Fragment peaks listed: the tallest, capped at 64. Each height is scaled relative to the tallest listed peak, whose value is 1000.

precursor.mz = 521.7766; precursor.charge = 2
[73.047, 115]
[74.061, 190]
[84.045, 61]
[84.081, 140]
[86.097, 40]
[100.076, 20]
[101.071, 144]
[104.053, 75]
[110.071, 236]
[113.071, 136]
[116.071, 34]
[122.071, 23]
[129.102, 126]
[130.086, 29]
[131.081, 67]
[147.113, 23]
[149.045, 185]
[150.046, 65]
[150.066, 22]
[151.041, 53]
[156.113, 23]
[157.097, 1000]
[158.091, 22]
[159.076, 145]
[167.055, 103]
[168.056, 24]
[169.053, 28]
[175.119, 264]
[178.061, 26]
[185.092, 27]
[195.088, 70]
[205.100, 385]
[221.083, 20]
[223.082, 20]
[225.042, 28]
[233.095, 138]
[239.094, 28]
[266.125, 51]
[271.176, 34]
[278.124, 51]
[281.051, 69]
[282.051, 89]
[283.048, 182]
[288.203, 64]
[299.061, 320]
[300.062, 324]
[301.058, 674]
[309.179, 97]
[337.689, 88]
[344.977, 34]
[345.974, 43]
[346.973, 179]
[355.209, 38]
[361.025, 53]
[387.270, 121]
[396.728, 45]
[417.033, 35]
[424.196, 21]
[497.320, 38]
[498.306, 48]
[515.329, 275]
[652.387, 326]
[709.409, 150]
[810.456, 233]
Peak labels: y1 175.119, y2 288.203, y3 387.270, y4 515.329, y5 652.387, y6 709.409, y6^2 355.209, y7 810.456, b2 233.095, y1-NH3 158.091, y2-NH3 271.176, y4-H2O 497.320, y4-NH3 498.306, y7-H2O^2 396.728, a1 74.061, a2 205.100, internal-TGHQ 424.196, Imm-Q-NH3 84.045, Imm-L/I 86.097, Imm-Q 101.071, Imm-M 104.053, Imm-H 110.071
ID: TMTGHQVIR
Match probability: 0.99
Lower-ranked matches: none close
Formula: C43H75N15O13S
Monoisotopic mass: 1041.5389 Da
Mass error: -0.3 ppm
Source protein: Isoleucine--tRNA ligase (ileS, A0A0B6AVD3)
Measured neutral mass: 1041.539 Da
Residues the ladder does not order: T1-M2

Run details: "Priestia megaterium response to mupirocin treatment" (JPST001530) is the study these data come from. Material from Priestia megaterium NBRC 15308 = ATCC 14581 was analysed. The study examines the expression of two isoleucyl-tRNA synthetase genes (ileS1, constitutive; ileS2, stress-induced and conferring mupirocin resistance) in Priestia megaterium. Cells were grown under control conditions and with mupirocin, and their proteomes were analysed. The sample: strain: NBRC 15308 (ATCC 14581). Protease for the digest: trypsin. Instrument of acquisition: Q Exactive.